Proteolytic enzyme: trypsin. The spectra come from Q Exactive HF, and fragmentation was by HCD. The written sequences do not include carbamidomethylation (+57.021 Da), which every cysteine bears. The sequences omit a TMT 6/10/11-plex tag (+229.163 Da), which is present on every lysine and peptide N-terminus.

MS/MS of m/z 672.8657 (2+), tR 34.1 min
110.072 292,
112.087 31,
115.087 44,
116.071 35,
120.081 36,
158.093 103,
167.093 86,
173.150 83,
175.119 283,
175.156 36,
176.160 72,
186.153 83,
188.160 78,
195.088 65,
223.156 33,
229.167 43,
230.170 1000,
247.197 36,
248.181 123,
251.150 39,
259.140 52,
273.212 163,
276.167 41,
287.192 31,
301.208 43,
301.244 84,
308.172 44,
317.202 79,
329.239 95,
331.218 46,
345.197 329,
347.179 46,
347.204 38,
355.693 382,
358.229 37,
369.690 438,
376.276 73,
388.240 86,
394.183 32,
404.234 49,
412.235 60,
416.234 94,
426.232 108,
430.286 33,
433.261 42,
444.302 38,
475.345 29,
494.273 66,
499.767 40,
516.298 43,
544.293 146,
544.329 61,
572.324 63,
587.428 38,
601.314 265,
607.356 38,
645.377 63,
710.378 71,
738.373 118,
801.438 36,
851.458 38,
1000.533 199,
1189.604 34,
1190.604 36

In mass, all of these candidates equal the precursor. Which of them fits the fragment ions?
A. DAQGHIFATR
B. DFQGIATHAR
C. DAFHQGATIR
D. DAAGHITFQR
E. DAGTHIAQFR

A, peptide DAQGHIFATR. Matched fragment ions of the b and y series: 16 for A, 3 for B, 5 for C, 6 for D and 4 for E.

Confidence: 99%
Assignments: immonium H = 110.07 | immonium R-NH3 = 112.09 | immonium F = 120.08 | y1-NH3 = 158.09 | internal GH-CO = 167.09 | y1 = 175.12 | internal GH = 195.09 | internal HI-CO = 223.16 | intact tag = 230.17 | internal HI = 251.15 | y2-NH3 = 259.14 | y2 = 276.17 | internal GHI = 308.17 | a1 = 317.20 | b1 = 345.20 | y3 = 347.20 | b5(2+) = 369.69 | a2 = 388.24 | internal AQGH = 394.18 | b2 = 416.23 | b6(2+) = 426.23 | y4 = 494.27 | b7(2+) = 499.77 | a3 = 516.30 | b3 = 544.29 | b4 = 601.31 | y5 = 607.36 | a5 = 710.38 | b5 = 738.37 | y7 = 801.44 | b6 = 851.46 | y9 = 1000.53